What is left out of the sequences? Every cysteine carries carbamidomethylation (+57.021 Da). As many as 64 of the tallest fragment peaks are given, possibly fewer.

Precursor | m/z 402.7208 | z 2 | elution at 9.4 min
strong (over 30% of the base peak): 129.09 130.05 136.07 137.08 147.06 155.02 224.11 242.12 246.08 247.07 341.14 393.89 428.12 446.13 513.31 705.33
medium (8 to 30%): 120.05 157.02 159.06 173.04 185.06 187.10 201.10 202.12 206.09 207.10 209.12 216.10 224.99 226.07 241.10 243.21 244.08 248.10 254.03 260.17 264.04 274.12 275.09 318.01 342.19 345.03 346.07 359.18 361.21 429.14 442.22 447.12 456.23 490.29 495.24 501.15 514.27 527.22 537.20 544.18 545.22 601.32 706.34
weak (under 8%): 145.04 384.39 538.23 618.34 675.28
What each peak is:
136.07 Y immonium
137.08 y1-H2O
155.02 y1
242.12 y2
264.04 a2
274.12 b2-H2O
341.14 y3
345.03 b3-H2O
393.89 p-H2O^2
442.22 y4
446.13 b4-H2O
495.24 y5-H2O
513.31 y5
514.27 y5 M+1
545.22 b5-H2O
Plausible peptides:
* QYATVSK[Label:13C(6)15N(2)] - secure
Modifications: a heavy SILAC label on K7
Precursor mass error: +0.2 ppm
Backbone bonds with an ion: 5 of 6
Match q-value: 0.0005
Precursor neutral mass: 803.427 Da
Order taken from the database: Q1-Y2

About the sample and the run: Organism(s): Saccharomyces cerevisiae. The study asks whether the conserved aspartic protease Ddi1 helps repair DNA-protein crosslinks in budding yeast. Chromatin from yeast lacking WSS1 and DDI1, complemented with either wild-type DDI1 or the protease-dead ddi1-D220A and treated with hydroxyurea, was compared by SILAC proteomics. The sample: material: chromatin fraction. Enzyme: trypsin. Precursors were fragmented using HCD; instrument: Orbitrap Fusion. Fragment masses are of low resolution, good to about 0.5 m/z.